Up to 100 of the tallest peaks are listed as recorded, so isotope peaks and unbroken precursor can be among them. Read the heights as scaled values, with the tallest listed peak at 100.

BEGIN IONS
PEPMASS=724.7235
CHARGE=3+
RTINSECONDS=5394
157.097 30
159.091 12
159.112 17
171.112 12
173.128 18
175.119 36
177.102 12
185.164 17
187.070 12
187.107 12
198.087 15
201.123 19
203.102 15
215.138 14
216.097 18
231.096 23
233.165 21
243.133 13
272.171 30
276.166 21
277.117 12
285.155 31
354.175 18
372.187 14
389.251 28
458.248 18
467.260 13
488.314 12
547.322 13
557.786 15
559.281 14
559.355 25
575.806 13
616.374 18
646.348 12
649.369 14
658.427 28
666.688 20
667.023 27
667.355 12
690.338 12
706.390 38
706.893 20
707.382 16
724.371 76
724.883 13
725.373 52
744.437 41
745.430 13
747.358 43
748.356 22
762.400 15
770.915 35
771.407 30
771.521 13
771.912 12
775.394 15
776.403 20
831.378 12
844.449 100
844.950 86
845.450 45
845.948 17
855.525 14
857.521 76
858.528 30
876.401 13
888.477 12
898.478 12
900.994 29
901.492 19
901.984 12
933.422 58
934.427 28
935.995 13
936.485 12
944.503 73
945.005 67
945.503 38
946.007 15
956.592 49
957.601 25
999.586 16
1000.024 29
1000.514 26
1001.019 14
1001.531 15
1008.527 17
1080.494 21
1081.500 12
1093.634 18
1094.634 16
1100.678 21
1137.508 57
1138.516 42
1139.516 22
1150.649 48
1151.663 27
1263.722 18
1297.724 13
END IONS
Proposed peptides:
- GVQSLFENFGHVLQQVLTR: 99%
Error: -0.0 ppm | Bond coverage: 17 of 18 | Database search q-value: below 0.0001 | Organism: Nasonia vitripennis
Ion assignments: 844.449 y14++, 844.950 y14++ isotope, 857.521 y7, 944.503 y16++, 945.005 y16++ isotope, 956.592 y8, 1150.649 y10, 845.450 y14++ 2nd isotope, 744.437 y6, 706.390 y12++, 945.503 y16++ 2nd isotope, 175.119 y1, 770.915 y13++, 285.155 b3, 858.528 y7 isotope, 157.097 b2, 900.994 y15++, 1000.024 y17-NH3++, 389.251 y3, 957.601 y8 isotope, 276.166 y2, 706.893 y12++ isotope, 201.123 int(SL), 901.492 y15++ isotope, 173.128 int(SL-CO), 1093.634 y9, 216.097 int(QS), 354.175 b4-H2O, 616.374 y5, 1008.527 y17++, 845.948 y14++ 3rd isotope, 1094.634 y9 isotope, 762.400 y13-NH3++, 946.007 y16++ 3rd isotope, 198.087 int(QS-H2O), 215.138 int(LT), 649.369 y11++, 372.187 b4, 935.995 y16-NH3++, 467.260 b5-H2O, 547.322 y9++, 1297.724 y11, 488.314 y4, 277.117 int(FE)

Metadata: Taxonomy: Nasonia vitripennis. The peptides result from digestion with trypsin. The instrument in this experiment was Q Exactive HF.